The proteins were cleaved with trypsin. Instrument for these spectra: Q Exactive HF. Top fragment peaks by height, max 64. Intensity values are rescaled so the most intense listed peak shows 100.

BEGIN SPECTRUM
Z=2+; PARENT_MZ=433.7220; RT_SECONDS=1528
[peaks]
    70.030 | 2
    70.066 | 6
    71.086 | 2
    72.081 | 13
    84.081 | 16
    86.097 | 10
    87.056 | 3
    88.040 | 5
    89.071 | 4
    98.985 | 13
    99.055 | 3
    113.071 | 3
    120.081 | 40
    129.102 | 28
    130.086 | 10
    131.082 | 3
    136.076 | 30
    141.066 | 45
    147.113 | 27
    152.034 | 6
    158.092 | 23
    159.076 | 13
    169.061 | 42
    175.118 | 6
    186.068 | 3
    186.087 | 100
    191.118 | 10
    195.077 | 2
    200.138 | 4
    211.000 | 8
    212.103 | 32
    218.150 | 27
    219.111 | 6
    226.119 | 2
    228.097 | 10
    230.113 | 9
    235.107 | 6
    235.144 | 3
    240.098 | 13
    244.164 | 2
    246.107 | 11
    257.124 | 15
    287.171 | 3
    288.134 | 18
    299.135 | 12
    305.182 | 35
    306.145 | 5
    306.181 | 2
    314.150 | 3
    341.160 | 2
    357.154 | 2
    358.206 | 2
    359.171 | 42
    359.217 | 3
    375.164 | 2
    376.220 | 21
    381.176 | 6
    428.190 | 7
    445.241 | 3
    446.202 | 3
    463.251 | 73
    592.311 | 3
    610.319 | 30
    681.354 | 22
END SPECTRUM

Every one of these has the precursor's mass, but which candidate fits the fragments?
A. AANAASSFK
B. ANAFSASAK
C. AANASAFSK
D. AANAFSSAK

Option B, ANAFSASAK. Count of matched b and y ions: 3 for A, 9 for B, 3 for C and 5 for D.

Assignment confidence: 0.99
Assigned peaks:
mz,ion
186.087,b2
463.251,y5
141.066,internal SA-H2O
169.061,b2-NH3
120.081,imm. F
305.182,y3
212.103,internal ASA-H2O
610.319,y6
129.102,y1-H2O
218.150,y2
147.113,y1
158.092,a2
681.354,y7
376.220,y4
288.134,internal AFS-H2O
84.081,imm. K-NH3
257.124,b3
240.098,b3-NH3
159.076,internal SA
246.107,internal SAS
191.118,internal AF-CO
130.086,y1-NH3
228.097,internal SAS-H2O
230.113,internal ASA
219.111,internal AF
235.107,internal FS
306.145,internal AFS
200.138,y2-H2O
87.056,imm. N
445.241,y5-H2O
592.311,y6-H2O
131.082,internal SA-CO
287.171,y3-H2O
306.181,y3 iso1
358.206,y4-H2O